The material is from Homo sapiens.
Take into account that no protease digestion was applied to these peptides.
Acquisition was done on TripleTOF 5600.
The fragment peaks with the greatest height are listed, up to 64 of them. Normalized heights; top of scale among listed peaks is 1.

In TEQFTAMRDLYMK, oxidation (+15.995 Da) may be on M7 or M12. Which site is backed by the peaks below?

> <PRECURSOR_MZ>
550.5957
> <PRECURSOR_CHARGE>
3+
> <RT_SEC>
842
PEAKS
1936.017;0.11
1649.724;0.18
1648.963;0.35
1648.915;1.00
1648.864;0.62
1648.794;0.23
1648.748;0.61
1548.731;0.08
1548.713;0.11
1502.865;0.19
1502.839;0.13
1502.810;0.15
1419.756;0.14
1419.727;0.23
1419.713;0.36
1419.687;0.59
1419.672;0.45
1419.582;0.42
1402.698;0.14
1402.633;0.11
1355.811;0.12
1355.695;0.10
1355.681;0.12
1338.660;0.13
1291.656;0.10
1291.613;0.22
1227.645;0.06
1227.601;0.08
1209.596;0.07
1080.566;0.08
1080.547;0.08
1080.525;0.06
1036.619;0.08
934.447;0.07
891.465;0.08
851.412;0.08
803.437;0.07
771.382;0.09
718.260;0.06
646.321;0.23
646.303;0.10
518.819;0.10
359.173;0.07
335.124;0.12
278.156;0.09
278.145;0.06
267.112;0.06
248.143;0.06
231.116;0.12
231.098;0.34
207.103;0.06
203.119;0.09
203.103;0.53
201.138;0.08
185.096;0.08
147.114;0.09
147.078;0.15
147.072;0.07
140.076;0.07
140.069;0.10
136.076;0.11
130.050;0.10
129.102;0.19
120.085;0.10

The ions y2 at 278.156 and b10 at 1209.596 fit M7 and not M12. The site turns out to be M7: TEQFTAM[+15.9949]RDLYMK.

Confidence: strong
Alternative assignments: TEQFTAMRDLYM[+15.9949]K (very weak)
Marked peaks, taking the likeliest candidate: 147.114 is y1, 278.156 is y2, 1291.613 is y10, 646.321 is y10^2+, 1419.672 is y11, 1548.713 is y12, 231.098 is b2, 1209.596 is b10, 129.102 is y1-H2O, 1080.547 is y9-CH4SO, 1355.681 is y11-CH4SO, 1402.633 is y11-NH3, 203.103 is a2, 136.076 is immonium Y